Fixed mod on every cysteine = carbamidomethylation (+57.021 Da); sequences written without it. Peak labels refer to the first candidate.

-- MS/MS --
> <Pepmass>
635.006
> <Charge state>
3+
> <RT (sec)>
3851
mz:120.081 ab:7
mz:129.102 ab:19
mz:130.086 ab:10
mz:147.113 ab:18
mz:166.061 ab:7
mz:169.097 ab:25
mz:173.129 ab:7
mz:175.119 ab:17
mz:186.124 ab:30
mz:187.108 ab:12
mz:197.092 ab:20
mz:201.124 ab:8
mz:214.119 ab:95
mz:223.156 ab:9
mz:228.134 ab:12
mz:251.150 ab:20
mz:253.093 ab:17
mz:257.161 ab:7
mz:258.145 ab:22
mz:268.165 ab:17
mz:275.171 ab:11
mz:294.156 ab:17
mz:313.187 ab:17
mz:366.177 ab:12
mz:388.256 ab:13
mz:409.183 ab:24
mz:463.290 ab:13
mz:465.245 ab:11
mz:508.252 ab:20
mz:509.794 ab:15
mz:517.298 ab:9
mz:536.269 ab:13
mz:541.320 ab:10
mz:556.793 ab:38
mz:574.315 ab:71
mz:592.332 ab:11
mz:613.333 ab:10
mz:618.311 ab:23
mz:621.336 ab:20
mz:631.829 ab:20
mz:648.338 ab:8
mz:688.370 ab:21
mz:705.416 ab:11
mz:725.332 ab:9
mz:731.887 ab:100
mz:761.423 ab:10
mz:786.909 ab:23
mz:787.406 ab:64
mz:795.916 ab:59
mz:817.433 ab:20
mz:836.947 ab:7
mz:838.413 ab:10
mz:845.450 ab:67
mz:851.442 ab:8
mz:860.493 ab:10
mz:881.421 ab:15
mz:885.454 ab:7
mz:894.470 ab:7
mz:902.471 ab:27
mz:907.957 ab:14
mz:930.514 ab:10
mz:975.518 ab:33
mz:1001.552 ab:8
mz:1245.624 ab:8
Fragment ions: 175.119 y1, 705.416 y5, 509.794 y8^2+, 574.315 y9^2+, 631.829 y10^2+, 688.370 y11^2+, 731.887 y12^2+, 795.916 y13^2+, 845.450 y14^2+, 902.471 y15^2+, 214.119 b2, 313.187 b3, 541.320 y4-NH3, 817.433 y6-NH3, 930.514 y7-NH3, 1001.552 y8-NH3, 1245.624 y10-NH3, 786.909 y13-H2O^2+, 787.406 y13-NH3^2+, 197.092 b2-NH3, 186.124 a2, 173.129 SL-CO internal, 201.124 SL internal, 228.134 VQ internal, 120.081 F immonium
Peptide call: VNVQSLDEAIEFINRR
Posterior probability: 99%
Other possibilities: none in contention
Modified residues: none | Calculated mass: 1901.9959 Da | Intensity explained: 57% | Bond coverage: 10 of 15 | From protein: Aldehyde dehydrogenase family 3 member B1 (ALDH3B1, P43353) | Taxon: Homo sapiens | Precursor neutral mass: 1901.996 Da | Order not fixed by the main ion series: A9-E11, F12-R15

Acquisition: The sample was obtained from Homo sapiens. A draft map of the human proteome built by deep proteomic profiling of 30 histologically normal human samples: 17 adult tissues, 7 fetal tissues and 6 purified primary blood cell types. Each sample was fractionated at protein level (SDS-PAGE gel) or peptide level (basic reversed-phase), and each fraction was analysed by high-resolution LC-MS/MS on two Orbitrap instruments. The sample: clinical group: histologically normal; time: adult; material: monocytes; extract: basic reversed-phase peptide fractionation; method: basic reversed-phase fractionation, LTQ Orbitrap Elite; fraction: 17. Fragmentation was carried out by HCD.